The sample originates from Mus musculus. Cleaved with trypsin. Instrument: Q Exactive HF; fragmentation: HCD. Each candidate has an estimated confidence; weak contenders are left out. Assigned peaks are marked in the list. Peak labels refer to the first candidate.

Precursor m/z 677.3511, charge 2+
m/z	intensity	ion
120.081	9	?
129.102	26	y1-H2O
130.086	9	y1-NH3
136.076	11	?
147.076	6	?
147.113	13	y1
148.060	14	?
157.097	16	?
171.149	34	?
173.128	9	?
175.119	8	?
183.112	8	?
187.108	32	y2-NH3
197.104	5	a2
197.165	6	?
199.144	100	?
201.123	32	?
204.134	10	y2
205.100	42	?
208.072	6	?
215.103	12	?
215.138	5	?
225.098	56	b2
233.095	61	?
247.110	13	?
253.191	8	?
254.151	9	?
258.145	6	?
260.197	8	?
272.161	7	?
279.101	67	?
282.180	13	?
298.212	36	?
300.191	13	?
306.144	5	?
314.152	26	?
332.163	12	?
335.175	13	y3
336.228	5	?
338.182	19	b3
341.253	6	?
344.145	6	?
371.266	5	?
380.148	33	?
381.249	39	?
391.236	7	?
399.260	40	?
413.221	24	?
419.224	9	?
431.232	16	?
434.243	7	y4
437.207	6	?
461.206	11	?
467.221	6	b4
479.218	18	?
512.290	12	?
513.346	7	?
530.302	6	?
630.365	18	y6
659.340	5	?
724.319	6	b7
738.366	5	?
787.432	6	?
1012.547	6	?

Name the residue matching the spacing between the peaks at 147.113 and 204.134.
Peak-to-peak difference 57.021; matches glycine (G), residue mass 57.021.

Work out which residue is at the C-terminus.
Lysine, symbol K.

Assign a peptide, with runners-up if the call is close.
SHLEAADPVVMGK
Confidence in the match: 90%
Runners-up: none close

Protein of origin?
2-oxoglutarate dehydrogenase complex component E1 (Ogdh, Q60597), residues 375 to 387.

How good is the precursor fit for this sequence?
With a calculated m/z of 677.3452, the error comes to +8.7 ppm.

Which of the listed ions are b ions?
b2, b3, b4 and b7.